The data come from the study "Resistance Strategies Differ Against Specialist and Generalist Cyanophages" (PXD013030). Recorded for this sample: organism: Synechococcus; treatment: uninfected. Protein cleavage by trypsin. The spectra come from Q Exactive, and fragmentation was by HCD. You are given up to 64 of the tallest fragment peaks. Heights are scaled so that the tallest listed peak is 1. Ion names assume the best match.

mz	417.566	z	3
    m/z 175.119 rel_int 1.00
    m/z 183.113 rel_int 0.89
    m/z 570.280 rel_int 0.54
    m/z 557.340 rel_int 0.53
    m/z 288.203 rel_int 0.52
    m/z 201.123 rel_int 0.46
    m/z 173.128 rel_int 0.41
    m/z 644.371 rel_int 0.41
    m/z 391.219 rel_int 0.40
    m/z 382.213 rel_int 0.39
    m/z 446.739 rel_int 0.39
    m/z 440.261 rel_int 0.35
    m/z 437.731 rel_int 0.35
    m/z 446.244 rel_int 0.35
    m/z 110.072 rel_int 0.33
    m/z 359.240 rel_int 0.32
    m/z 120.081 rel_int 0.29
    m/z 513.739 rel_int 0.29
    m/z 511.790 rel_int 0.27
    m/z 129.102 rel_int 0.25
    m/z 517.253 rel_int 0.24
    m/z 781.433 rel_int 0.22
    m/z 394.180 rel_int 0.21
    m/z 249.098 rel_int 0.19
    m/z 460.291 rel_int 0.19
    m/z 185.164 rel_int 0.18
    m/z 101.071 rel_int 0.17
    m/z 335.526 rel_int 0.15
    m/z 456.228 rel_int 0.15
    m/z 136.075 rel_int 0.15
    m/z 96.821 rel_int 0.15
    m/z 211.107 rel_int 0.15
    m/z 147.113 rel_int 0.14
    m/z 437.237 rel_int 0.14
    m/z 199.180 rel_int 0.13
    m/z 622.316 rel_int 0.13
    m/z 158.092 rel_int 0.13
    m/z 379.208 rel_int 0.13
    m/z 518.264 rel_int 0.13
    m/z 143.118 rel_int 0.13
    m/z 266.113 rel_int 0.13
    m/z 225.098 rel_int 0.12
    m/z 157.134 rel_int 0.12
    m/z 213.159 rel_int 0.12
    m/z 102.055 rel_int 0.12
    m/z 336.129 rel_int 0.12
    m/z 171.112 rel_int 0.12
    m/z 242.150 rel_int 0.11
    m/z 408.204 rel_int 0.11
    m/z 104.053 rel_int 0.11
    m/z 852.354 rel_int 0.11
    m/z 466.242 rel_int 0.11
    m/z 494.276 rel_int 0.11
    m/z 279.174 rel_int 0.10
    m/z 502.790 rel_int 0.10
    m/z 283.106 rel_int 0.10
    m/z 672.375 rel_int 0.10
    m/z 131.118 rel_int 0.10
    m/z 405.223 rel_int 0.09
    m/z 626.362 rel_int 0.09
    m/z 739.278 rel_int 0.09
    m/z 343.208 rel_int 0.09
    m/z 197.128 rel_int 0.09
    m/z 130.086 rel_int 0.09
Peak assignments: 175.12 = y1 +R, 288.20 = y2 +I, 359.24 = y3 +A, 460.29 = y4 +T, 557.34 = y5 +P, 279.17 = y5^2, 644.37 = y6 +S, 781.43 = y7 +H, 391.22 = y7^2, 511.79 = y9^2 +LQ, 158.09 = y1-17, 626.36 = y6-18, 382.21 = y7-18^2, 446.24 = y8-18^2, 446.74 = y8-17^2, 502.79 = y9-18^2, 211.11 = b2-18, 102.06 = a1, 201.12 = a2, 185.16 = VL-28 internal, 213.16 = VL internal, 225.10 = HS internal, 242.15 = LQ internal, 379.21 = LQH internal, 466.24 = LQHS internal, 101.07 = Imm-Q, 110.07 = Imm-H
Candidate: EVLQHSPTAIR - high
Calculated mass: 1249.6779 Da | Intensity explained: 51% | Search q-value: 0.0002 | Measured neutral mass: 1249.676 Da